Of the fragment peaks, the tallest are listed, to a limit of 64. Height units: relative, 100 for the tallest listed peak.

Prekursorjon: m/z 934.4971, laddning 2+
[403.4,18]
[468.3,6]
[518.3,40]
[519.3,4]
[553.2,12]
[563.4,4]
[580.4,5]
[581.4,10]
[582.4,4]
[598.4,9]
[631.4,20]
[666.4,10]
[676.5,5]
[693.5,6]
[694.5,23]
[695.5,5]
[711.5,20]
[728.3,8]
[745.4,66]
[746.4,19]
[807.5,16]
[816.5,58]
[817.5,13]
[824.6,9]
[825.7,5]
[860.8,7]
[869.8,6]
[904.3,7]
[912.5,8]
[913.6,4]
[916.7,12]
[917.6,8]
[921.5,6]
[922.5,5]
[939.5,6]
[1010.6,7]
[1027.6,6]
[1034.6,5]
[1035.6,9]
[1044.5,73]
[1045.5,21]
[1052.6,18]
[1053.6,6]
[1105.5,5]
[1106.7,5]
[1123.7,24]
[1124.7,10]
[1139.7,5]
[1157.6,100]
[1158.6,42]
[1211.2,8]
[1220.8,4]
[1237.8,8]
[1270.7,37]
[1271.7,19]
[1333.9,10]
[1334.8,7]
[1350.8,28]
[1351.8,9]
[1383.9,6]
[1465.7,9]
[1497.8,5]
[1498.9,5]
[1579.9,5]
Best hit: LAGENLILDLANIDNNR, 99%
Mods: none
Chemical formula: C79H134N24O28
Calculated mass: 1866.9799 Da
Matched intensity: 89%
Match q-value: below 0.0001
Order not fixed by the main ion series: L1-E4, N16-R17
Assigned peaks: y3+ = 403.4; b5-NH3+ = 468.3; y4+ = 518.3; y4+ M+1 = 519.3; b6-H2O+ = 580.4; b6-NH3+ = 581.4; b6-NH3+ M+1 = 582.4; b6+ = 598.4; y5+ = 631.4; b7-H2O+ = 693.5; b7-NH3+ = 694.5; b7-NH3+ M+1 = 695.5; b7+ = 711.5; y6+ = 745.4; y6+ M+1 = 746.4; b8-NH3+ = 807.5; y7+ = 816.5; y7+ M+1 = 817.5; b8+ = 824.6; b8+ M+1 = 825.7; y8-NH3+ = 912.5; y8-NH3+ M+1 = 913.6; b9-H2O+ = 921.5; b9+ = 939.5; y9-NH3+ = 1027.6; b10-H2O+ = 1034.6; b10-NH3+ = 1035.6; y9+ = 1044.5; y9+ M+1 = 1045.5; b10+ = 1052.6; b10+ M+1 = 1053.6; b11+ = 1123.7; b11+ M+1 = 1124.7; y10-H2O+ = 1139.7; y10+ = 1157.6; y10+ M+1 = 1158.6; b12-NH3+ = 1220.8; b12+ = 1237.8; y11+ = 1270.7; y11+ M+1 = 1271.7; b13-NH3+ = 1333.9; b13-NH3+ M+1 = 1334.8; b13+ = 1350.8; b13+ M+1 = 1351.8; y12+ = 1383.9; b14+ = 1465.7; y13+ = 1497.8; y13+ M+1 = 1498.9; b15+ = 1579.9

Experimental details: The study covers Bathymodiolus thermophilus and Bathymodiolus azoricus. Conditions of this sample: material: gill tissue. The proteins underwent trypsin digestion. Expect fragment mass errors of up to 0.5 m/z.